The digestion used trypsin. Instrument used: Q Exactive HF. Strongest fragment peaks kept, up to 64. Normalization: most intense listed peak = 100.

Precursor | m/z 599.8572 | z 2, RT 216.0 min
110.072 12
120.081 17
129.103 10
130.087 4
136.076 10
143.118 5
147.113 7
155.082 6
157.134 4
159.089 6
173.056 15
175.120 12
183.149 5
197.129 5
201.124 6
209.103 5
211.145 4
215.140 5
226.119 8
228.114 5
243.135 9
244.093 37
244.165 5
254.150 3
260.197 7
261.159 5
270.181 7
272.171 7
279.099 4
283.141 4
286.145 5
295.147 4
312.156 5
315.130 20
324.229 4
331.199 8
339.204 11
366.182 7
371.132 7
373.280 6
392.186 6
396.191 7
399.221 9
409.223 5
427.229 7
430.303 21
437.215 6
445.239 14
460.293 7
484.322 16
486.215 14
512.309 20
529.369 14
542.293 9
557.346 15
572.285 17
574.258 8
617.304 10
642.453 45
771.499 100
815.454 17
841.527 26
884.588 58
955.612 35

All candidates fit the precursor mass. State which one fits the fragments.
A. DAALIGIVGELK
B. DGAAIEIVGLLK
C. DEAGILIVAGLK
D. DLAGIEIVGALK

It is B, DGAAIEIVGLLK. Matched b and y ion counts: 2 for A, 12 for B, 3 for C and 2 for D.

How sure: 0.99
Peak identities:
129.103  y1-18
130.087  y1-17
147.113  y1
173.056  b2
215.140  internal-IE-28
243.135  internal-IE
244.093  b3
260.197  y2
270.181  internal-IVG
315.130  b4
373.280  y3
399.221  internal-EIVG
430.303  y4
529.369  y5
642.453  y6
771.499  y7
884.588  y8
955.612  y9